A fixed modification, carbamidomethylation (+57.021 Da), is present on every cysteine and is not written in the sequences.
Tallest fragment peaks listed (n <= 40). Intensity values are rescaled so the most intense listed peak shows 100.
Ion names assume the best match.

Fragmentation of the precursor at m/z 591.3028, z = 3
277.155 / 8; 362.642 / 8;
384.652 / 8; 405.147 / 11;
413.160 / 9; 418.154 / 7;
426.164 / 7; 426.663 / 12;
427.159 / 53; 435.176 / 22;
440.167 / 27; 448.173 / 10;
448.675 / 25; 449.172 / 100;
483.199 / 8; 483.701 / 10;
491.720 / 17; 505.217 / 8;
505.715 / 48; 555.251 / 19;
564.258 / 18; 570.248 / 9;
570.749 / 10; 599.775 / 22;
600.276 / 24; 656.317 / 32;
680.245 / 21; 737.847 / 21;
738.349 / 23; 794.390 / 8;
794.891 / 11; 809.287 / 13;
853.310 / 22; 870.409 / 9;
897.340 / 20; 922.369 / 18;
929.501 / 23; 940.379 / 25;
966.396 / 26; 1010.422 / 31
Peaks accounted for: 870.41: y7; 564.26: y9^2+ +EQ; 599.78: y10^2+ +A; 656.32: y11^2+ +L; 737.85: y12^2+ +Y; 794.39: y13^2+ +L; 738.35: y6-NH3; 555.25: y9-H2O^2+; 600.28: y10^2+ isotope; 794.89: y13^2+ isotope
Top candidate: ALLYLAEQDENHISR
Confidence in the match: 90%
Modifications: none; Theoretical neutral mass: 1770.8901 Da; Precursor error: -2.0 ppm; Cleavages seen: 6 of 14; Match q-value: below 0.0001; Residues whose order the peaks leave open: A1-L2, E7-Q8, D9-R15

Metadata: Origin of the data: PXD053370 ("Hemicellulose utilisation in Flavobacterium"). Organism(s): Flavobacterium sp. F52. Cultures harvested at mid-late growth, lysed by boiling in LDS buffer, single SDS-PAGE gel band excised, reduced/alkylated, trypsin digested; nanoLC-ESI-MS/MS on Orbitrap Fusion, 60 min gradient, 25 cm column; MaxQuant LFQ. The sample: material: whole cells; medium: minimal A medium with glucose. The protease here was trypsin. Analysis was carried out on Orbitrap Fusion.